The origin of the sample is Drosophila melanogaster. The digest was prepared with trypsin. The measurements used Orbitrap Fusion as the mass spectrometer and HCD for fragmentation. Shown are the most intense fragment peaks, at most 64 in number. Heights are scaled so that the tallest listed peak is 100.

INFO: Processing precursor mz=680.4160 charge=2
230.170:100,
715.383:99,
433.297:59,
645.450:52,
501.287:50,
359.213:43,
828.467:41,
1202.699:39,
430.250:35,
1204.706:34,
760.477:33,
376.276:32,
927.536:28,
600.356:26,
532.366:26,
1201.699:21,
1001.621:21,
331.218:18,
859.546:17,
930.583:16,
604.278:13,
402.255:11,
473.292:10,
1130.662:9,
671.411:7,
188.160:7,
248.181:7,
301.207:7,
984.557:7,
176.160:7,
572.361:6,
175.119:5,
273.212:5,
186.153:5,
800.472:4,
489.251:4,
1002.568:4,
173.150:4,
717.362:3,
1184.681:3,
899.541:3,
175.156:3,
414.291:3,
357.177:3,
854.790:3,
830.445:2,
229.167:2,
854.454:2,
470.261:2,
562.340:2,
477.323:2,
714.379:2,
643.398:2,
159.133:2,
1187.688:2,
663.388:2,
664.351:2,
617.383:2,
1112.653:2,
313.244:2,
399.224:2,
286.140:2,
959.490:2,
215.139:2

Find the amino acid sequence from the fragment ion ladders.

In neutral form, the 2+ precursor at m/z 680.4160 has a mass of 1358.817 Da.

y-ion ladder, read starting at the C-terminus, from H2O plus a proton (19.018):
y1 376.276: +357.258 = K(+229.16)
y2 433.297: +57.021 = G
y3 532.366: +99.069 = V
y4 645.450: +113.084 = L/I
y5 760.477: +115.027 = D
y6 859.546: +99.069 = V
y7 930.583: +71.037 = A
y8 1001.621: +71.038 = A
Delta (MH+ - last y): 358.20 = E with the terminal +229.16

Beginning at a proton (1.007), read the b ions from the N-terminus:
b1 359.213: +358.206 = E with the terminal +229.16
b2 430.250: +71.037 = A
b3 501.287: +71.037 = A
b4 600.356: +99.069 = V
b5 715.383: +115.027 = D
b6 828.467: +113.084 = L/I
b7 927.536: +99.069 = V
b8 984.557: +57.021 = G
From the end of the b ladder to the whole peptide (MH+, less water): 357.26 = K(+229.16)

Peptide matched to the spectrum: [TMT6plex]-EAAVDLVGK[TMT6plex], computed mass 1358.818 Da. The steps do not tell L from I, so the letters chosen there are not shown by the ladders.

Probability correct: 0.99
Annotated peaks: intact tag at 230.170, internal AVD at 286.140, a1 at 331.218, internal AAVD at 357.177, b1 at 359.213, y1 at 376.276, internal AVDL at 399.224, a2 at 402.255, b2 at 430.250, y2 at 433.297, a3 at 473.292, b3 at 501.287, y3 at 532.366, a4 at 572.361, b4 at 600.356, y4 at 645.450, precursor-H2O++ at 671.411, b5 at 715.383, y5 at 760.477, a6 at 800.472, b6 at 828.467, y6 at 859.546, a7 at 899.541, b7 at 927.536, y7 at 930.583, b8 at 984.557, y8 at 1001.621